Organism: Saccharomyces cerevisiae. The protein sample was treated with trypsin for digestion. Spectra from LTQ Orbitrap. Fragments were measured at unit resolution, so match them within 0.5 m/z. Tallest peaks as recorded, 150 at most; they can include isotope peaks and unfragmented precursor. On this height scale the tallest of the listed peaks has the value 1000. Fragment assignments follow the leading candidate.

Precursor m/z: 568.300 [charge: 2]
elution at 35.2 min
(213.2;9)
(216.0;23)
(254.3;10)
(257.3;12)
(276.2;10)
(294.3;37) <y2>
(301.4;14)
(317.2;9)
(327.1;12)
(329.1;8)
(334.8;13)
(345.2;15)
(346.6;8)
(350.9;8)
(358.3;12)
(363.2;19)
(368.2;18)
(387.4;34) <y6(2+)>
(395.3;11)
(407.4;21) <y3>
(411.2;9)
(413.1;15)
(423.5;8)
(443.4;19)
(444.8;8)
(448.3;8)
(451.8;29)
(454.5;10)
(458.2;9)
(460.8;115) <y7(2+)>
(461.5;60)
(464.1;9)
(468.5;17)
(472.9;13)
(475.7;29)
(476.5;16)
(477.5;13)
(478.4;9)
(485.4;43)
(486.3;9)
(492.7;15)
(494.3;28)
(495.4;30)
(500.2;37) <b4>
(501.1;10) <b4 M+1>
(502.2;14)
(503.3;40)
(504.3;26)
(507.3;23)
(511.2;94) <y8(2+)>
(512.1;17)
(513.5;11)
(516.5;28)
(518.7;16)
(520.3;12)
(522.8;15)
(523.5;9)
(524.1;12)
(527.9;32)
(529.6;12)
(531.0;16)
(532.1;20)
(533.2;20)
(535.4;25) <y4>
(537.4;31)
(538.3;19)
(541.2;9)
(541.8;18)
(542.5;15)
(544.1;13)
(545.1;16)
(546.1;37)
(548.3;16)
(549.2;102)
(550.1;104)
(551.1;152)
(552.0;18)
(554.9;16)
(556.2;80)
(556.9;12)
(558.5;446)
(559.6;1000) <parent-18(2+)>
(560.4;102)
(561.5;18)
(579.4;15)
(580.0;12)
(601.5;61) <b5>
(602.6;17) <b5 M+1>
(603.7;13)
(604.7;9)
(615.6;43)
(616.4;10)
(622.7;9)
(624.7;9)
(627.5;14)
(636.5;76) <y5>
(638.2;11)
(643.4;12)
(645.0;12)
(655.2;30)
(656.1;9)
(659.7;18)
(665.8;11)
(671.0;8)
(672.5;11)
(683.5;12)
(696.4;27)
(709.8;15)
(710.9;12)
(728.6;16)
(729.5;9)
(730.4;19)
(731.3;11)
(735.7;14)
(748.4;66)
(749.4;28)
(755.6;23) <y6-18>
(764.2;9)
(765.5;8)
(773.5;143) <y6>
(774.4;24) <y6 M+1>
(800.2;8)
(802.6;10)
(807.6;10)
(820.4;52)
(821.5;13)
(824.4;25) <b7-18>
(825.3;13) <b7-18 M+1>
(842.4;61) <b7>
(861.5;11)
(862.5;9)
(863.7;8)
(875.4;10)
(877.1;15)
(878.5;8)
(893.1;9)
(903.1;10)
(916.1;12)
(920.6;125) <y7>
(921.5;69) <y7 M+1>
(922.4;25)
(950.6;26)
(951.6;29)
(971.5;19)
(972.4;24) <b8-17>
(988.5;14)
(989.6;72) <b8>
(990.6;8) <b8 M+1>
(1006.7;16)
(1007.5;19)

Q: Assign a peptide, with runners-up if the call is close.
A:
1) NTFHTQIFK | high, 99%

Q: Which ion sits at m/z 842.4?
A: The ion observed at m/z 842.4 is b7. It represents the first 7 residues (NTFHTQI), charge 1+.